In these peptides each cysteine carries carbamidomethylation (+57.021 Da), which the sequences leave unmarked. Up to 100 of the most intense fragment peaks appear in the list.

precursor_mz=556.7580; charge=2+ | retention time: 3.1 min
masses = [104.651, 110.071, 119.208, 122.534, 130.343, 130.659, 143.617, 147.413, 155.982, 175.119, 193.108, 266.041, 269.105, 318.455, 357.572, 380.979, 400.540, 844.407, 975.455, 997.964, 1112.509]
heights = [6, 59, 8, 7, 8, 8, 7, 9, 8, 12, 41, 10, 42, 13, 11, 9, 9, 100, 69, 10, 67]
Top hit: HMNSMSHLR
Confidence: fairly confident, 90%
Elemental formula: C44H73N17O13S2
Calculated mass: 1111.5015 Da
Explained intensity: 68%
Order taken from the database: N3-L8
Annotated peaks: 110.071 = imm(H), 175.119 = y1+, 269.105 = b2+, 844.407 = y7+, 975.455 = y8+, 1112.509 = prec+

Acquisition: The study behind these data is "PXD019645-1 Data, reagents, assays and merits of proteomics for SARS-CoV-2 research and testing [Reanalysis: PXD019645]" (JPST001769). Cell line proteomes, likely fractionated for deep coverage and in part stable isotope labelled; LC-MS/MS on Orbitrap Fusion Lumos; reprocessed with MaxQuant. The protease used was trypsin. Tandem mass spectra were obtained on Orbitrap Fusion Lumos.